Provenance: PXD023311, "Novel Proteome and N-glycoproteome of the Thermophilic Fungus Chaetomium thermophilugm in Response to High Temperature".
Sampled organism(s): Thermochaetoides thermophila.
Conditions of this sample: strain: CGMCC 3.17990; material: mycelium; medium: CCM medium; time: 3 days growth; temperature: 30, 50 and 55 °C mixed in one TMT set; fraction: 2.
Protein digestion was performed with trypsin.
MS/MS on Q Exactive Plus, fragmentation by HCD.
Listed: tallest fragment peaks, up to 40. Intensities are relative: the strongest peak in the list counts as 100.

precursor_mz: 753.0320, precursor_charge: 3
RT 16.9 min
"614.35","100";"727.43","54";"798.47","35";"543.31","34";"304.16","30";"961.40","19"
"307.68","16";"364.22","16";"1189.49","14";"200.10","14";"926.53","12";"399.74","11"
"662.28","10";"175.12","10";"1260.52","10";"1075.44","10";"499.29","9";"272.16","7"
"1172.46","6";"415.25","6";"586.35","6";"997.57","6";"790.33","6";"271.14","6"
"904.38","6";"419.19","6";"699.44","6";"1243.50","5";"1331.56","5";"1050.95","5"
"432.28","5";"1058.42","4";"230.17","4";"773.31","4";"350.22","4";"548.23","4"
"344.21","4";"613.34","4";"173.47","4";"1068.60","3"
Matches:
  [TMT6plex]-NAQAIAQAANNGNQNEDER	99%
Mods: a TMT 6/10/11-plex tag on the N-terminus; Calculated mass: 2256.0682 Da; Mass error: +2.6 ppm; Matched intensity: 85%; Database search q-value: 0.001; From protein: non-specific serine/threonine protein kinase (CTHT_0007940, G0RZX2); Order not shown by the fragments: none
Fragment ions:
ion	m/z
y1	175.12
y2	304.16
y3	419.19
y4	548.23
y5	662.28
y6	790.33
y7	904.38
y8	961.40
y9	1075.44
y10	1189.49
y11	1260.52
y12	1331.56
b1	344.21
b2	415.25
b3	543.31
b4	614.35
b5	727.43
b6	798.47
b7	926.53
b8	997.57
b9	1068.60
y6-NH3	773.31
y9-NH3	1058.42
y10-NH3	1172.46
y11-NH3	1243.50
a4	586.35
a5	699.44
int(AQ)	200.10
int(AQA)	271.14
cleaved tag	230.17